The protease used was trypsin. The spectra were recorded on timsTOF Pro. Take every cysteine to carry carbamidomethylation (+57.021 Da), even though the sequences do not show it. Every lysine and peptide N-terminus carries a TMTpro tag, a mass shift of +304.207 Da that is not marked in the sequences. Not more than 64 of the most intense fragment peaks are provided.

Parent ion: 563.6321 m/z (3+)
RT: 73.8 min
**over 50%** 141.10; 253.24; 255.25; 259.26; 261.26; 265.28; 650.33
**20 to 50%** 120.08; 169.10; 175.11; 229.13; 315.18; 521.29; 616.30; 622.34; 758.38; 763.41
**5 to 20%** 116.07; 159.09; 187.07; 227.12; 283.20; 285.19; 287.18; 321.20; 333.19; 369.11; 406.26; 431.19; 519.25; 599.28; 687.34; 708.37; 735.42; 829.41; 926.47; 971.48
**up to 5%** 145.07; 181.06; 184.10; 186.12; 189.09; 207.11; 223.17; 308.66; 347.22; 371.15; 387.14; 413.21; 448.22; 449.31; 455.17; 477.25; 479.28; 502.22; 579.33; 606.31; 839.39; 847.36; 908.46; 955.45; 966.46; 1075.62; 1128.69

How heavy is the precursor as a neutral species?
1687.874 Da [(m/z − 1.00728) × 3].

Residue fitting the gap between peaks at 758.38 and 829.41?
The residue mass of alanine (A) is 71.04, which matches the gap of 71.03.

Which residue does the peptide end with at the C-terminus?
The residue is arginine (R).

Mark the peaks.
333.19 = y3 | 448.22 = y4 | 519.25 = y5 | 616.30 = y6 | 308.66 = y6++ | 687.34 = y7 | 758.38 = y8 | 829.41 = y9 | 926.47 = y10 | 406.26 = b1 | 521.29 = b2 | 650.33 = b3 | 763.41 = b4 | 229.13 = y2-NH3 | 315.18 = y3-H2O | 431.19 = y4-NH3 | 502.22 = y5-NH3 | 599.28 = y6-NH3 | 908.46 = y10-H2O | 622.34 = a3 | 735.42 = a4

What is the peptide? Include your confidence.
1) TDELPAAAPADSAR (confidence 99%)

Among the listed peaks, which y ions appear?
y3, y4, y5, y6, y7, y8, y9 and y10.

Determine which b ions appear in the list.
b1, b2, b3 and b4.

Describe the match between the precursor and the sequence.
Compared with the calculated m/z (563.6307), the error amounts to +2.5 ppm.